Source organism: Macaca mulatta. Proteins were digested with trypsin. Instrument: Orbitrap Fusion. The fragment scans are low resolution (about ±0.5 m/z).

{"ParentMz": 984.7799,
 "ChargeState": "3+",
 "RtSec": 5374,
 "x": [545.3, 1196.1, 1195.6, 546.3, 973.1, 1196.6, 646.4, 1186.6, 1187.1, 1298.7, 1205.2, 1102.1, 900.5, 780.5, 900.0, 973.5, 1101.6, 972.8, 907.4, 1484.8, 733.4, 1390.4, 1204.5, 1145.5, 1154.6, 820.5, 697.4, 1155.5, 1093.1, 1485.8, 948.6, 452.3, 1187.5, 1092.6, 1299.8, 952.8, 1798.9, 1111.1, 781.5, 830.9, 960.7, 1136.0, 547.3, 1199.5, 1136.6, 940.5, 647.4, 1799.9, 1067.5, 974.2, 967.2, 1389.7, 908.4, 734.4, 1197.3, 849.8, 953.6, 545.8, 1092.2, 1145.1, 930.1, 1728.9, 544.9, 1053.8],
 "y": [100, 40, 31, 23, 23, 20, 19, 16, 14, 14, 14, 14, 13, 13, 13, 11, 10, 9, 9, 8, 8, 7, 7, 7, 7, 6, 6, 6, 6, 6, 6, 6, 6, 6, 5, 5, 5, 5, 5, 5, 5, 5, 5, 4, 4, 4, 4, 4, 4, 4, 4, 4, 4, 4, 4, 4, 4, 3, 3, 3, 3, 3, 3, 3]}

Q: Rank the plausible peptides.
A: [+304.2071]-FGGTIC[+57.0215]SGDVWDQASC[+57.0215]SSSTPC[+57.0215]IR
Confidence: secure
Other candidates: nothing close

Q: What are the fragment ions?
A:
- 452.3: b1
- 545.3: y4
- 646.4: y5
- 647.4: y5 isotope
- 733.4: y6
- 734.4: y6 isotope
- 780.5: b5
- 781.5: b5 isotope
- 820.5: y7
- 900.0: b14++
- 907.4: y8
- 908.4: y8 isotope
- 940.5: b6
- 1067.5: y9
- 1101.6: b18-H2O++
- 1145.1: b19-H2O++
- 1154.6: y10
- 1195.6: b20-H2O++
- 1199.5: b9
- 1204.5: b20++
- 1298.7: b10
- 1299.8: b10 isotope
- 1389.7: b23++
- 1484.8: b11
- 1485.8: b11 isotope
- 1798.9: b14
- 1799.9: b14 isotope

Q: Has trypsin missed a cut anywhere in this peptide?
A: None were missed.

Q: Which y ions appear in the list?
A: y4, y5, y6, y7, y8, y9 and y10.

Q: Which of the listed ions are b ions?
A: b1, b5, b6, b9, b10, b11, b14, b20 and b23.

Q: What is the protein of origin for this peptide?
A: MACPF domain-containing protein (EGK_00816, G7MH96), residues 69 to 92; it is shared, with other genes numbering 1.